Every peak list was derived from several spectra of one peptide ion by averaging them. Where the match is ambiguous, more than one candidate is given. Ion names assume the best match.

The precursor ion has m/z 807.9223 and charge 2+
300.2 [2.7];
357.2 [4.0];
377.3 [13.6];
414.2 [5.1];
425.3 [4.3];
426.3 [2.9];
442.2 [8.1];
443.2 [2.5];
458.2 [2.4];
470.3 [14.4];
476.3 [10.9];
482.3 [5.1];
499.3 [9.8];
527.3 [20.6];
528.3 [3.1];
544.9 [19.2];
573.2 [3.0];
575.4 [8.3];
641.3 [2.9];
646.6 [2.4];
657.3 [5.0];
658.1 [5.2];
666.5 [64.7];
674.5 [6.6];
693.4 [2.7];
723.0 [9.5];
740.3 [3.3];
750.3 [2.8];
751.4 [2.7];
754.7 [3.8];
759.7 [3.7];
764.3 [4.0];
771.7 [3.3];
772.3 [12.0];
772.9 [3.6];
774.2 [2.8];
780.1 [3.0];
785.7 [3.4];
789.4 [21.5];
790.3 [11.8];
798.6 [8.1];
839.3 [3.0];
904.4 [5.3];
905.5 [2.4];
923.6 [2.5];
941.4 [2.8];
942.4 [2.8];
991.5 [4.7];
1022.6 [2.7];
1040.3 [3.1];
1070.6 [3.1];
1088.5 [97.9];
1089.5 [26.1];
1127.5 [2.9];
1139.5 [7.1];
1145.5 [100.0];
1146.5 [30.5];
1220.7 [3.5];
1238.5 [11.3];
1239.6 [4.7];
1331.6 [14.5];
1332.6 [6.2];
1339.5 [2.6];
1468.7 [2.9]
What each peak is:
ion	m/z
y3 +TEK	377.3
y4 +V	476.3
y5 +V	575.4
y6 +V	674.5
y7 +D	789.4
y8 +D	904.4
y9 +S	991.5
y10 +P	1088.5
y10(2+)	544.9
y11 +G	1145.5
y12 +W	1331.6
y12(2+)	666.5
y13(2+) +I	723.0
b4	470.3
b5 +G	527.3
b9	941.4
b11 +VV	1139.5
b12 +V	1238.5
b14 +TE	1468.7
y4-18	458.2
y7-17	772.3
y10-18	1070.6
y11-18	1127.5
b7-18	693.4
b10-18	1022.6
b12-18	1220.7
a4	442.2
a5	499.3
parent-18(2+)	798.6
b5 isotope	528.3
y7 isotope	790.3
y8 isotope	905.5
y10 isotope	1089.5
y11 isotope	1146.5
b12 isotope	1239.6
y12 isotope	1332.6
Putative peptide: LGIWGPSDDVVVTEK
Probability correct: 0.99
Chemical formula: C73H115N17O24
Matched intensity: 86%
Bonds covered: 12 of 14
Taxon: Schizosaccharomyces pombe
Residues the ladder does not order: L1-G2, T13-E14

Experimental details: Sample source (organism): Schizosaccharomyces pombe. Method used for fragmentation: CID. Low-resolution MS/MS; allow 0.5 m/z on fragment masses.